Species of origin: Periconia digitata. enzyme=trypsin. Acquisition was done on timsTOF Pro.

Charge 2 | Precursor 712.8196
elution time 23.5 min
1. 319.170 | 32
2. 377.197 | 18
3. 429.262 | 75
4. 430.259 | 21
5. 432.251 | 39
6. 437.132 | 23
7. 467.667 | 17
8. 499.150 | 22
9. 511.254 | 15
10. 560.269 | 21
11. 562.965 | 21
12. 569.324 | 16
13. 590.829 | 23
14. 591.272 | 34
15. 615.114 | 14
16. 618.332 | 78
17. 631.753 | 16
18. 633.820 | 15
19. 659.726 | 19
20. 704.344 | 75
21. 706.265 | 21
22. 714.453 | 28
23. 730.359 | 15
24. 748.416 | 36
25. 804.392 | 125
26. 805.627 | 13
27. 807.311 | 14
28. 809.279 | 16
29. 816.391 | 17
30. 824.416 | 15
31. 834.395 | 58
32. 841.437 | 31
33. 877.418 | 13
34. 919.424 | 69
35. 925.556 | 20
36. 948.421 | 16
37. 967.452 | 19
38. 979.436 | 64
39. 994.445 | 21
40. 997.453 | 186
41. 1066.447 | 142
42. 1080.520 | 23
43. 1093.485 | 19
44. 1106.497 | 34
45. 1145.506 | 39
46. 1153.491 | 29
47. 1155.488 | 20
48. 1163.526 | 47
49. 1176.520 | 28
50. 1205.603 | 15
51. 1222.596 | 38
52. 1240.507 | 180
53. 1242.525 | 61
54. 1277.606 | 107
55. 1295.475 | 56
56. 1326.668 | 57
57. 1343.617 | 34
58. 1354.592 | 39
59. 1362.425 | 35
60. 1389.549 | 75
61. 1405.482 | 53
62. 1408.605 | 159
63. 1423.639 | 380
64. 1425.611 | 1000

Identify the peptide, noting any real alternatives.
ALSSM(ox)DGEWLGSR [99%]

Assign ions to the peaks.
319.170 is y3+, 432.251 is y4+, 437.132 is int. SSM(ox)D, 618.332 is y5+, 730.359 is y6-NH3+, 804.392 is y7+, 807.311 is b8+, 919.424 is y8+, 1066.447 is y9+, 1106.497 is b10+, 1145.506 is b11-H2O+, 1153.491 is y10+, 1163.526 is b11+, 1176.520 is y11-CH4SO+, 1240.507 is y11+

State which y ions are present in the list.
y3, y4, y5, y7, y8, y9, y10 and y11.

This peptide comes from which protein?
RRM domain-containing protein (PDIGIT_LOCUS5729, A0A9W4UC89), residues 234 to 246.

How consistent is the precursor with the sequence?
Since the calculated m/z is 712.8274, the error works out to -10.9 ppm.

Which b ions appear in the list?
b8, b10 and b11.